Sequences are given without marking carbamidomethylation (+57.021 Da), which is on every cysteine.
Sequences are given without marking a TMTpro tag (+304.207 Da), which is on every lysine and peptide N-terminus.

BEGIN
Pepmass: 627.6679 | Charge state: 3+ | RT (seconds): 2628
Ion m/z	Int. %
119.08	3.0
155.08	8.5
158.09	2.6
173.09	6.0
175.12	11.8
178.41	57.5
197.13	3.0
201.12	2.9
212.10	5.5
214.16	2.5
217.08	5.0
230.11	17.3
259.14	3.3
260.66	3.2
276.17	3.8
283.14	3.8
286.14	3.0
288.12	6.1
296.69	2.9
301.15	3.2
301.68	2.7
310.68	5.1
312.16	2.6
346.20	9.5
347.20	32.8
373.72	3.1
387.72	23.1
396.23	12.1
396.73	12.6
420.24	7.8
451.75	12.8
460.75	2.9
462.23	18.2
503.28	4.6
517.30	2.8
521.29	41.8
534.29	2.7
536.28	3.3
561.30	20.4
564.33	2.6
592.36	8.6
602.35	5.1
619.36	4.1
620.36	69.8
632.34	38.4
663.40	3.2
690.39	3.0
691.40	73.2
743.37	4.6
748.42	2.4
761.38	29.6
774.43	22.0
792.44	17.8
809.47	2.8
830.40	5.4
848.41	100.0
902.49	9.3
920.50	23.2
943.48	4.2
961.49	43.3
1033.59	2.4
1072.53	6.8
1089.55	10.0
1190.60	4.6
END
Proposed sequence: DTVATQLSEAVDATR
Est. probability: 99%
Could also be: none
Modified residues: only the fixed ones
Formula: C72[13C]7H134N20[15N]2O30
Theoretical neutral mass: 1879.9812 Da
Matched intensity: 79%
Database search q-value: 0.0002
Source protein: Perilipin-3 (PLIN3, O60664)
Residues: 141-155
Organism: Homo sapiens
Observed mass: 1879.982 Da
Marked peaks: 175.12 [y1 +R], 276.17 [y2 +T], 347.20 [y3 +A], 462.23 [y4 +D], 561.30 [y5 +V], 632.34 [y6 +A], 761.38 [y7 +E], 848.41 [y8 +S], 961.49 [y9 +L], 1089.55 [y10 +Q], 1190.60 [y11 +T], 420.24 [b1 +D], 521.29 [b2 +T], 620.36 [b3 +V], 691.40 [b4 +A], 792.44 [b5 +T], 920.50 [b6 +Q], 1033.59 [b7 +L], 158.09 [y1-NH3], 259.14 [y2-NH3], 743.37 [y7-H2O], 830.40 [y8-H2O], 943.48 [y9-H2O], 1072.53 [y10-NH3], 536.28 [y10-H2O 2+], 503.28 [b2-H2O], 602.35 [b3-H2O], 774.43 [b5-H2O], 902.49 [b6-H2O], 592.36 [a3], 663.40 [a4], 155.08 [int AT-H2O], 173.09 [int AT], 201.12 [int TV], 212.10 [int TQ-H2O], 217.08 [int SE], 230.11 [int TQ], 283.14 [int ATQ-H2O], 286.14 [int AVD], 288.12 [int SEA], 301.15 [int ATQ]

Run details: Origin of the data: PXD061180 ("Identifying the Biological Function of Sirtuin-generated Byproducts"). Organism of origin: Homo sapiens. Sample conditions: strain: HCT116; material: cell lysate; extract: soluble fraction after 48-58 °C heat gradient; multiplexed treatments: water control, O-acetyl-ADP-ribose, ADP-ribose, nicotinamide, NAD, AMP (1 mM each). Digestion was done with trypsin. The instrument was Orbitrap Fusion Lumos, and the fragmentation method was HCD.